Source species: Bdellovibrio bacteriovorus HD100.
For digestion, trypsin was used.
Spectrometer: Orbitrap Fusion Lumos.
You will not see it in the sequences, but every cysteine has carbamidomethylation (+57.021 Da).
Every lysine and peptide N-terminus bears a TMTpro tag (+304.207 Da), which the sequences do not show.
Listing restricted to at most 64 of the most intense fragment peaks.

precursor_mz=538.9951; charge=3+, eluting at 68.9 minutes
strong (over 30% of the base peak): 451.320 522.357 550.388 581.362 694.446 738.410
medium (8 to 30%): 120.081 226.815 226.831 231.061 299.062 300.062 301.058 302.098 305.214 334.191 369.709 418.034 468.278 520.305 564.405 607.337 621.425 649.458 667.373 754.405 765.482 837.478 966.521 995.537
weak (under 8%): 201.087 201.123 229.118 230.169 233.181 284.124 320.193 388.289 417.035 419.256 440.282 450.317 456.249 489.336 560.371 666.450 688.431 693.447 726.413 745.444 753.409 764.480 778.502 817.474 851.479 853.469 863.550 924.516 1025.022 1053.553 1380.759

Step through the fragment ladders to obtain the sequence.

The neutral mass of the precursor (m/z 538.9951, 3+) is 1613.963 Da.

y series | from C-terminus | start H2O + H+ (19.018):
y1 451.320: +432.302 = K(+304.21)
y2 550.388: +99.068 = V
y3 649.458: +99.070 = V
y4 778.502: +129.044 = E
Interval from the last y ion to the full peptide (MH+): 836.47 = a stretch that the mass alone does not identify

The b ladder begins at 1.007 (a proton) and is read from the N-terminus:
b1 419.256: +418.249 = N with the terminal +304.21
b2 520.305: +101.049 = T
b3 667.373: +147.068 = F
b4 738.410: +71.037 = A
b5 837.478: +99.068 = V
b6 966.521: +129.043 = E
Subtract the last b ion from the whole peptide (MH+, less water): 630.44 = a stretch that the mass alone does not identify

The peptide that matches is NTFAVEVVK, with a calculated mass of 1613.964 Da.

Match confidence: near certain
Fragment ions: imm. F (120.081), tag ion (305.214), b1 (419.256), y1 (451.320), b2 (520.305), y2 (550.388), y3 (649.458), b3 (667.373), b4 (738.410), y4 (778.502), b5 (837.478), b6 (966.521)